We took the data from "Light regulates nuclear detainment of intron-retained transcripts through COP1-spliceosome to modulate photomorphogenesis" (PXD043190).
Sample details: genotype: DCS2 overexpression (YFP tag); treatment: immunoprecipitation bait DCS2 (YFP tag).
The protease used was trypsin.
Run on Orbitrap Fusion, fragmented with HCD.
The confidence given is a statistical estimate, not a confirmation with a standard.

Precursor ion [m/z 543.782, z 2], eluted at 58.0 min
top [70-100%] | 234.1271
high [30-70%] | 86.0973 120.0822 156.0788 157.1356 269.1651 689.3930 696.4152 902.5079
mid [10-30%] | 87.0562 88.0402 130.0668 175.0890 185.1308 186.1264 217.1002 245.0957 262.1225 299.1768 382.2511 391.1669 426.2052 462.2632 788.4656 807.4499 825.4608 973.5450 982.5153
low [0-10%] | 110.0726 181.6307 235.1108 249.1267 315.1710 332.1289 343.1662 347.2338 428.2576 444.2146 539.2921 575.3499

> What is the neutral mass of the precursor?
1085.549 Da, where the mass equals 2 times (m/z − 1.00728).

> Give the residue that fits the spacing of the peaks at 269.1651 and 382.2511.
Gap: 113.0860 | Match: leucine or isoleucine (L/I) | Residue mass: 113.0841

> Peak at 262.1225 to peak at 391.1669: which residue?
For a gap of 129.0444, the match is glutamate (E), with residue mass 129.0426.

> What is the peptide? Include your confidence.
NFEGGTVILH
Certainty: 99%

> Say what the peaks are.
imm. L/I (86.0973) | a(1) (87.0562) | imm. H (110.0726) | imm. F (120.0822) | y(1) (156.0788) | a(2) (234.1271) | b(2)-NH3 (245.0957) | b(2) (262.1225) | y(2) (269.1651) | int GGTV (315.1710) | y(3) (382.2511) | b(3) (391.1669) | y(7) (696.4152) | y(8)-H2O (807.4499) | y(8) (825.4608)

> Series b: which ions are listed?
b2 and b3.

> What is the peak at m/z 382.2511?
For m/z 382.2511, the assignment is y(3): the last 3 residues (ILH), charge 1+.